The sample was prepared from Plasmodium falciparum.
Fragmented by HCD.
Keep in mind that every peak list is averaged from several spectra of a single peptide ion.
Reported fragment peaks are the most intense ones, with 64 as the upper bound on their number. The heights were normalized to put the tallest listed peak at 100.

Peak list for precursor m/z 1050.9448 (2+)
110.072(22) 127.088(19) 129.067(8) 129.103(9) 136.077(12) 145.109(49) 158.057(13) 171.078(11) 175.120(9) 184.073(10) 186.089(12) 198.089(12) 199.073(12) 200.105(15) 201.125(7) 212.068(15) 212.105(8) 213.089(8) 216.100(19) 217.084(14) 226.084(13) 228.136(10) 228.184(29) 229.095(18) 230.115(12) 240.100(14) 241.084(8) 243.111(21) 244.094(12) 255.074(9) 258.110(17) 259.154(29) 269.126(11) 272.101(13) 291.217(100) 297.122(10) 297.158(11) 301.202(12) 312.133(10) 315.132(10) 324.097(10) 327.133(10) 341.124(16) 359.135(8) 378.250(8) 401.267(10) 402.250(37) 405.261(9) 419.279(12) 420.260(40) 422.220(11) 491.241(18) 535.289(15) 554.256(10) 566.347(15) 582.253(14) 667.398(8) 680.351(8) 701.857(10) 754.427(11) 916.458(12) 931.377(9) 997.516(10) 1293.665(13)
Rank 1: (itraq4)-NYC(cam)FSDS(ph)PSNGIDEK(itraq4)
Certainty: 80%
Competing matches: (itraq4)-NYC(cam)FSDSPS(ph)NGIDEK(itraq4) [10%]; (itraq4)-NYC(cam)FS(ph)DSPSNGIDEK(itraq4) [5%]
Positional isomers that this scan does not fully resolve.
Marked peaks (best match):
110.072(22) [n/a] 127.088(19) [n/a] 129.067(8) [n/a] 129.103(9) [n/a] 136.077(12) [imm(Y)] 145.109(49) [cleaved tag] 158.057(13) [n/a] 171.078(11) [n/a] 175.120(9) [n/a] 184.073(10) [n/a] 186.089(12) [n/a] 198.089(12) [n/a] 199.073(12) [n/a] 200.105(15) [n/a] 201.125(7) [n/a] 212.068(15) [n/a] 212.105(8) [n/a] 213.089(8) [n/a] 216.100(19) [n/a] 217.084(14) [n/a] 226.084(13) [n/a] 228.136(10) [n/a] 228.184(29) [n/a] 229.095(18) [n/a] 230.115(12) [n/a] 240.100(14) [n/a] 241.084(8) [n/a] 243.111(21) [n/a] 244.094(12) [n/a] 255.074(9) [n/a] 258.110(17) [n/a] 259.154(29) [b1] 269.126(11) [n/a] 272.101(13) [n/a] 291.217(100) [y1] 297.122(10) [n/a] 297.158(11) [n/a] 301.202(12) [n/a] 312.133(10) [n/a] 315.132(10) [n/a] 324.097(10) [n/a] 327.133(10) [n/a] 341.124(16) [n/a] 359.135(8) [n/a] 378.250(8) [n/a] 401.267(10) [n/a] 402.250(37) [y2-H2O] 405.261(9) [n/a] 419.279(12) [n/a] 420.260(40) [y2] 422.220(11) [b2] 491.241(18) [n/a] 535.289(15) [y3] 554.256(10) [a3] 566.347(15) [n/a] 582.253(14) [b3] 667.398(8) [n/a] 680.351(8) [n/a] 701.857(10) [n/a] 754.427(11) [n/a] 916.458(12) [n/a] 931.377(9) [b6] 997.516(10) [n/a] 1293.665(13) [n/a]